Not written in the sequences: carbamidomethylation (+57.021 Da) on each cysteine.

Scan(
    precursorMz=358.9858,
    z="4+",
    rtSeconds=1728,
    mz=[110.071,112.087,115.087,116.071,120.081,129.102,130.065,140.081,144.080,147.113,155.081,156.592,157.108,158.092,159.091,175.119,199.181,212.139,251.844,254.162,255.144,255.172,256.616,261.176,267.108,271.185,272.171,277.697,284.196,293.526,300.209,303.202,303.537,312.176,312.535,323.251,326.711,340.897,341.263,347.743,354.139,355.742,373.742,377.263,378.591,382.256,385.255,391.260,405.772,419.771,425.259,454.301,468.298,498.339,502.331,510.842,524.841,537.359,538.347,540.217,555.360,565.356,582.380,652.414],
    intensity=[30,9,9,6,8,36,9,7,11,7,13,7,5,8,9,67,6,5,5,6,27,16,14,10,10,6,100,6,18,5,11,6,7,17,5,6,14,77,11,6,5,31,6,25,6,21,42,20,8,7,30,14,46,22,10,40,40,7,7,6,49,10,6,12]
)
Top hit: RRVGLKAPGIIPR (0.99)
Modifications: none
Molecular formula: C64H117N23O14
Error: -0.7 ppm
Cleavages seen: 9 of 12
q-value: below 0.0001
From protein: ATP synthase F(1) complex subunit alpha, mitochondrial (ATP5F1A, P25705)
Position in protein: 170-182
Precursor neutral mass: 1431.914 Da
Order taken from the database: V3-L5
Annotation: 112.09 is immonium R-NH3, 155.08 is internal-PG, 157.11 is b2^2, 158.09 is y1-NH3, 175.12 is y1, 254.16 is y2-H2O, 255.14 is y2-NH3, 261.18 is b7^3, 272.17 is y2, 284.20 is internal-GII, 293.53 is b8^3, 312.54 is b9^3, 326.71 is y6^2, 355.74 is b6^2, 382.26 is b7-H2O^2, 385.26 is y3, 391.26 is b7^2, 468.30 is b9^2, 498.34 is y4, 524.84 is b10^2, 555.36 is y5, 565.36 is b5-NH3, 582.38 is b5, 652.41 is y6

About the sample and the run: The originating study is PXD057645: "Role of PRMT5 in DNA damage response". Organism(s): Homo sapiens. The sample: treatment: untreated. Protease: trypsin. Run on Orbitrap Exploris 240, fragmented with HCD.